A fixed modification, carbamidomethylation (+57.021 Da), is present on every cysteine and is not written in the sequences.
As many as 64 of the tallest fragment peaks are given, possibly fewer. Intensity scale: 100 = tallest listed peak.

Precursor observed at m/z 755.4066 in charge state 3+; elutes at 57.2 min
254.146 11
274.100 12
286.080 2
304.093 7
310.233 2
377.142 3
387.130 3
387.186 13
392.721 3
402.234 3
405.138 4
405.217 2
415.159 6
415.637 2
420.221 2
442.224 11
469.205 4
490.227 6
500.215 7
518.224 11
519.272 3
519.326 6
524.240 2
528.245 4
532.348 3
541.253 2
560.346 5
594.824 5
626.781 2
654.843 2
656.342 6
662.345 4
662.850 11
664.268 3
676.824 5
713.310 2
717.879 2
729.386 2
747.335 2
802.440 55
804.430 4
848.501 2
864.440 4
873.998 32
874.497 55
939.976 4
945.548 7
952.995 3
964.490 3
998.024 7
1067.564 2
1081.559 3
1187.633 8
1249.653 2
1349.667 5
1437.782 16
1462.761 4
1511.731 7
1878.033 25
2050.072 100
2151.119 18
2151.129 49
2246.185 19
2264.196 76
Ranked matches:
1. LTGDMPLVLHGGTGIPADMIKK: strong
Mods: none; Formula: C100H170N26O29S2; Precursor mass error: -3.9 ppm; Matched intensity: 77%; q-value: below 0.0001; Observed mass: 2263.198 Da; Stretches of unproven order: G3-D4, P6-V8, G11-G14, P16-D18, M19-K22
Ion assignments: 254.146 (b3-H2O), 274.100 (int. TGD), 304.093 (int. GDM), 387.186 (b4), 392.721 (y7-H2O(2+)), 405.138 (int. TGDM), 415.159 (int. PADM), 490.227 (a5), 500.215 (b5-H2O), 518.224 (b5), 519.326 (y4), 528.245 (int. PADMI), 656.342 (int. PADMIK), 662.850 (y13(2+)), 802.440 (y7), 864.440 (b18-H2O(2+)), 873.998 (y17(2+)), 874.497 (y17(2+) M+1), 1067.564 (y21-NH3(2+)), 1187.633 (y12), 1349.667 (b14), 1437.782 (y14), 1462.761 (b15), 1878.033 (y18), 2050.072 (y20), 2151.129 (y21), 2264.196 (prec)

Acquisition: Proteins were subjected to digestion with trypsin.